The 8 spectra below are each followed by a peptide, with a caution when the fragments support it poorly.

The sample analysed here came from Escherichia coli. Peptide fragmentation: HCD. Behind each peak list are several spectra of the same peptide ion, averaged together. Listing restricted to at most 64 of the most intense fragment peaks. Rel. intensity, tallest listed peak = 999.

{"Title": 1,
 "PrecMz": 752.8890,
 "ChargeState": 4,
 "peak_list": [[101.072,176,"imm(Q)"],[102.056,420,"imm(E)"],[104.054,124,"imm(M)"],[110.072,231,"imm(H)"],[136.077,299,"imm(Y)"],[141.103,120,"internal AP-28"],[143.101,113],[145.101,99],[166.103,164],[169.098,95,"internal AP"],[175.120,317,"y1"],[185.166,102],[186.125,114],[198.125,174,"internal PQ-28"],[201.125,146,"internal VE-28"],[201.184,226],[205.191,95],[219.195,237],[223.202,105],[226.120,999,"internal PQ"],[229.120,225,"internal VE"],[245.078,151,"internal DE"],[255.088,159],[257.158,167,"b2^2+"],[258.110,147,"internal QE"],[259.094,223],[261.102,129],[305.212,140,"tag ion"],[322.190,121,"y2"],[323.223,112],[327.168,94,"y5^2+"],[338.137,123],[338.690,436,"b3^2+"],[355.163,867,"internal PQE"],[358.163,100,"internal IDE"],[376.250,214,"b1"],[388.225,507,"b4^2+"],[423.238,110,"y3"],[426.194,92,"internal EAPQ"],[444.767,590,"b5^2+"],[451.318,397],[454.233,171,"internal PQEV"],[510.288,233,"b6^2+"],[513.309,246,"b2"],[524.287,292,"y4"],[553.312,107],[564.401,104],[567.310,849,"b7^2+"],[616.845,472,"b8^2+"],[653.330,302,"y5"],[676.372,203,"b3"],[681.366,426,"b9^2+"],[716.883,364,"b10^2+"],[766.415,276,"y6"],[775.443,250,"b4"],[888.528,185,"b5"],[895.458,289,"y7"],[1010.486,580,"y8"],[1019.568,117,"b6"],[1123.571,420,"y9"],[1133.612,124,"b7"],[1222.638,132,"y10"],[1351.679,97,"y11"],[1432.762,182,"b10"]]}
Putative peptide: (itraq8)-AHYVLMNVEAPQEVIDELETTFR
Chance of being right: 0.99
Alternatives: none close
PTMs: an iTRAQ 8-plex tag on the N-terminus
Molecular formula: C127[13C]7H210N33[15N]O42S
Source protein: Small ribosomal subunit protein bS6 (rpsF, P02358)

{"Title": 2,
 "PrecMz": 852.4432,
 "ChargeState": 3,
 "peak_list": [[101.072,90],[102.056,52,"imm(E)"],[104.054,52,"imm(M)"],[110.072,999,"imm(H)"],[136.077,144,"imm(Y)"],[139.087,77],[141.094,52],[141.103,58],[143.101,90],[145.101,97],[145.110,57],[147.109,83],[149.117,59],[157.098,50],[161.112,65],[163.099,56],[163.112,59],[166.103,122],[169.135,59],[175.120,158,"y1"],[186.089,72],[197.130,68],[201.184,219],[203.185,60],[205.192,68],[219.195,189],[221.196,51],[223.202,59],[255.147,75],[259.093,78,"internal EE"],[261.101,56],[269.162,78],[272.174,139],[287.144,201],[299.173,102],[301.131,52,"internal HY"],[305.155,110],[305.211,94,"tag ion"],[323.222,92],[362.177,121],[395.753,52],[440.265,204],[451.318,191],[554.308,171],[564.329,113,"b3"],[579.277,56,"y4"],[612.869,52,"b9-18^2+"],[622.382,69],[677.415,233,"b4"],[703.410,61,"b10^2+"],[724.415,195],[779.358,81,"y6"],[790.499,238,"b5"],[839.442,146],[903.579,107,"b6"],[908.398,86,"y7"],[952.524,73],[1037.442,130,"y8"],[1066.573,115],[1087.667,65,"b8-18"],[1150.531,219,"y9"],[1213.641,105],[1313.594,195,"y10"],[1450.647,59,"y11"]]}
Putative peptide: (itraq8)-GTTIILTTHYLEEAEMLC(cam)R
Chance of being right: 0.99
Alternatives: none close
PTMs: an iTRAQ 8-plex tag on the N-terminus and carbamidomethylation on C18
Molecular formula: C104[13C]7H183N28[15N]O35S2
Source protein: Uncharacterized ABC transporter ATP-binding protein YadG (yadG, P36879)

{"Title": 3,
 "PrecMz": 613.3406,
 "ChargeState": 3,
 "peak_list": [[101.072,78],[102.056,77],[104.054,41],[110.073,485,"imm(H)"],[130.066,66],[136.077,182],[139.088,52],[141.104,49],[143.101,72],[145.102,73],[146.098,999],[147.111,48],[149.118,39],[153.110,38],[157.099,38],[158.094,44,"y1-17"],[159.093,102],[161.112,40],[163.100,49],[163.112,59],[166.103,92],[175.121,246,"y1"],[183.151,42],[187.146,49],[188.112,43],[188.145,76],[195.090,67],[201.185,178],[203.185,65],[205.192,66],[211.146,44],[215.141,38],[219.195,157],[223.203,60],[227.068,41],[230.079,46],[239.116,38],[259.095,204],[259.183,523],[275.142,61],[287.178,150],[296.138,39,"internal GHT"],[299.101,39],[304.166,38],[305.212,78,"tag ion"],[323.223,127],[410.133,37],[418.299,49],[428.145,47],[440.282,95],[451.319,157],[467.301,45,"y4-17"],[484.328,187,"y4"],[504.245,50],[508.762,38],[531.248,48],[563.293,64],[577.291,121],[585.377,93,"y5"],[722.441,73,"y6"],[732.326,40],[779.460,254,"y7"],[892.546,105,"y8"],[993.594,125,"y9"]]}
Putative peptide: (itraq8)-E(pyro)DNSLTIGHTPLVR
Chance of being right: 0.99
Alternatives: none close
PTMs: an iTRAQ 8-plex tag on the N-terminus and cyclisation to pyroglutamate on E1
Molecular formula: C73[13C]7H132N23[15N]O25
Source protein: Cysteine synthase A (cysK, P0ABK5)

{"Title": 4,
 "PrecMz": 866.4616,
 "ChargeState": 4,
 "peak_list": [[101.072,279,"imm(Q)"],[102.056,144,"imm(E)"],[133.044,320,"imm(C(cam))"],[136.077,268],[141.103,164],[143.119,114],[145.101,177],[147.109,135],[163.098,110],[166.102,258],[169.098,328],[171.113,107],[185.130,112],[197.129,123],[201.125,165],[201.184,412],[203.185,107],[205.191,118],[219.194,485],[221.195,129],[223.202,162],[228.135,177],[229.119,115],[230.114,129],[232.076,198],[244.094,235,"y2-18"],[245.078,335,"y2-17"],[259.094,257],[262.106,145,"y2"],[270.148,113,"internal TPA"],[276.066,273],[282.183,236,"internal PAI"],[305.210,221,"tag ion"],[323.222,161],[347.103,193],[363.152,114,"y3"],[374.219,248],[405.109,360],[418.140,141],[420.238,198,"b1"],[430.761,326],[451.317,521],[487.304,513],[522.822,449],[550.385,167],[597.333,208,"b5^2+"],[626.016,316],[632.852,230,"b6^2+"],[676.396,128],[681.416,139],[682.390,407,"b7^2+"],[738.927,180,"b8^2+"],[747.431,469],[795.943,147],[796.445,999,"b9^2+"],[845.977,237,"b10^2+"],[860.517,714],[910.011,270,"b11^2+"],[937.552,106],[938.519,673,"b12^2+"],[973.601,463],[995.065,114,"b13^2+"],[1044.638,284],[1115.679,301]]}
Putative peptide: (itraq8)-DK(itraq8)PEDAVLDVQGIATVTPAIVQAC(cam)TQD
Chance of being right: 0.90
Alternatives: none close
PTMs: an iTRAQ 8-plex tag on the N-terminus, an iTRAQ 8-plex tag on K2 and carbamidomethylation on C24
Molecular formula: C135[13C]14H248N38[15N]2O51S
Source protein: Acid stress chaperone HdeA (hdeA, P0AES9)

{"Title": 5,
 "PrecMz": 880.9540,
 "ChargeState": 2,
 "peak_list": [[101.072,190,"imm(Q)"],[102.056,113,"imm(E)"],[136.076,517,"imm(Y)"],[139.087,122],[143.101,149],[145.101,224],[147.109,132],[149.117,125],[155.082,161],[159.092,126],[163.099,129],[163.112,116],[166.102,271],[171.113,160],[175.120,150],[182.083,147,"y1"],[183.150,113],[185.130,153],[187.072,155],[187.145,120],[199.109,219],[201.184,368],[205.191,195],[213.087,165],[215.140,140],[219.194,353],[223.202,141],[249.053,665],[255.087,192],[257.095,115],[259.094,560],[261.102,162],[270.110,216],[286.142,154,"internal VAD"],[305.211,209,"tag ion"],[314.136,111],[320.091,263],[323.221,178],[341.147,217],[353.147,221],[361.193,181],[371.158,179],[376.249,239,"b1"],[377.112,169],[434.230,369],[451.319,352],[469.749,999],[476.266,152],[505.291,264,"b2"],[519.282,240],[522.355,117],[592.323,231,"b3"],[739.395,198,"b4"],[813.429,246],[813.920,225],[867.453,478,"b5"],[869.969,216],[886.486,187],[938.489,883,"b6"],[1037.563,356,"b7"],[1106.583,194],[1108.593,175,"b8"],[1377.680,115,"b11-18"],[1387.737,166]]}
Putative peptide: (itraq8)-AESFQAVADATLAY
Chance of being right: 0.99
Alternatives: none close
PTMs: an iTRAQ 8-plex tag on the N-terminus
Molecular formula: C72[13C]7H121N18[15N]O26
Source protein: ADP-L-glycero-D-manno-heptose-6-epimerase (hldD, P67910)

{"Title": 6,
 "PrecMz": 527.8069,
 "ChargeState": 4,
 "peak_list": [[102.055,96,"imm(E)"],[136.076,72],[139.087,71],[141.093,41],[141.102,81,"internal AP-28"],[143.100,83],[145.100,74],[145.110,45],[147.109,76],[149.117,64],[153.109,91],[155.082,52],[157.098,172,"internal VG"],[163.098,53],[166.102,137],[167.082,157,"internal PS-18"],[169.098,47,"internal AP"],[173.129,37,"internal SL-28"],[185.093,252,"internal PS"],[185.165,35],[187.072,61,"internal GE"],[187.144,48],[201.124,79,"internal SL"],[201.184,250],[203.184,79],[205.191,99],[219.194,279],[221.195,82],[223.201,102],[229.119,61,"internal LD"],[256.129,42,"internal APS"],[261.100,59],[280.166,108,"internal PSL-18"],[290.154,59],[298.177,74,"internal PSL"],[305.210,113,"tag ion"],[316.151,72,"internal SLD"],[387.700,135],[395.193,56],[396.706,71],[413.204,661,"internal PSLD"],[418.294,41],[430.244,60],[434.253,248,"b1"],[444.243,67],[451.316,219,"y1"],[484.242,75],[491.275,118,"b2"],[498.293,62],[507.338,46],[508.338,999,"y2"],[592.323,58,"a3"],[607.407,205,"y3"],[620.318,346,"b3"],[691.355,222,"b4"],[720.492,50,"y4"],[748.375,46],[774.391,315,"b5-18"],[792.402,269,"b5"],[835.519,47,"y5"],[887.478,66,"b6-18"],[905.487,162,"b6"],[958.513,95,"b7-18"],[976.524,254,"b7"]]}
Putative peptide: (itraq8)-EGEATLAPSLDLVGK(itraq8)
Chance of being right: 0.99
Alternatives: none close
PTMs: an iTRAQ 8-plex tag on the N-terminus and an iTRAQ 8-plex tag on K15
Molecular formula: C79[13C]14H158N22[15N]2O30
Source protein: Alkyl hydroperoxide reductase C (ahpC, P0AE08)

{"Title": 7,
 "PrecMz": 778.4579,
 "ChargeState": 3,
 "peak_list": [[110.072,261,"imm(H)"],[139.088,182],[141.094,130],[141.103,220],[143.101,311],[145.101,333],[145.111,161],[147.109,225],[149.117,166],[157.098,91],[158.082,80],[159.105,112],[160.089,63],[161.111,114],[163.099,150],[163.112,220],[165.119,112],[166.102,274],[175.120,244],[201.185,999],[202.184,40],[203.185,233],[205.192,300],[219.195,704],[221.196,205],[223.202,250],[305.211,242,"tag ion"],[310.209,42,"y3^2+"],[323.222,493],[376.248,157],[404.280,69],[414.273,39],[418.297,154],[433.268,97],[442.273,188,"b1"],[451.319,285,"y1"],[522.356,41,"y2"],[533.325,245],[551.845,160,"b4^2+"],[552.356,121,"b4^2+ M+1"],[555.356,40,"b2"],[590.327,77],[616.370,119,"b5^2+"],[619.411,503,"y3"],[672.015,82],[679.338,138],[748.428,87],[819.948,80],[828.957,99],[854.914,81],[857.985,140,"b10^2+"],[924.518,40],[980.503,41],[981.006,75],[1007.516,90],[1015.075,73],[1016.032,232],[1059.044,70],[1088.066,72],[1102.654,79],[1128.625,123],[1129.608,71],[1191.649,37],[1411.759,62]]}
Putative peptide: (itraq8)-HIK(itraq8)DEPASLDPAK(itraq8)
Chance of being right: 0.99
Alternatives: none close
PTMs: an iTRAQ 8-plex tag on the N-terminus, an iTRAQ 8-plex tag on K3 and an iTRAQ 8-plex tag on K13
Molecular formula: C83[13C]21H173N26[15N]3O30
Source protein: Periplasmic murein peptide-binding protein MppA (mppA, P77348)

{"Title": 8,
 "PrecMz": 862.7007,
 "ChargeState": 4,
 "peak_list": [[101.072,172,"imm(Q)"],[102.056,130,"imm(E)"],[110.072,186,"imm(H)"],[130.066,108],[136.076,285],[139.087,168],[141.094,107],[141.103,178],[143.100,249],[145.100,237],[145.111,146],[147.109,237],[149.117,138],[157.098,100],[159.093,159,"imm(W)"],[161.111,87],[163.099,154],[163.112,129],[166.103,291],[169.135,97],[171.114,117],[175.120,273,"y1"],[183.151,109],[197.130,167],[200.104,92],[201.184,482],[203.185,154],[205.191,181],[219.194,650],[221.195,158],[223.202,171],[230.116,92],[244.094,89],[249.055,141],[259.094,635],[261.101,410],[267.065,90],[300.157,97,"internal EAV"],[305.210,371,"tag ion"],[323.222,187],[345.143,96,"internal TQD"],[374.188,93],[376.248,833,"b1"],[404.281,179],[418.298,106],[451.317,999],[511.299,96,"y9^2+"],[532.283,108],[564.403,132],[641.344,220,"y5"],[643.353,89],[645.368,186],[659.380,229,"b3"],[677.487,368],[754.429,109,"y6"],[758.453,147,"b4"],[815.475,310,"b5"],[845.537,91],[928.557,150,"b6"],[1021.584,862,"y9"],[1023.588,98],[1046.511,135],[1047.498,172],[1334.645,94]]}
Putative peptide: (itraq8)-APWVGITQDEAVAQN(deam)ADNQLPGIISHIER
Chance of being right: 0.45
Alternatives: (itraq8)-APWVGITQDEAVAQNADN(deam)QLPGIISHIER, probability 0.45
These differ only in where the modification sits.
Source protein: DNA-binding transcriptional dual regulator ModE (modE, P0A9G8)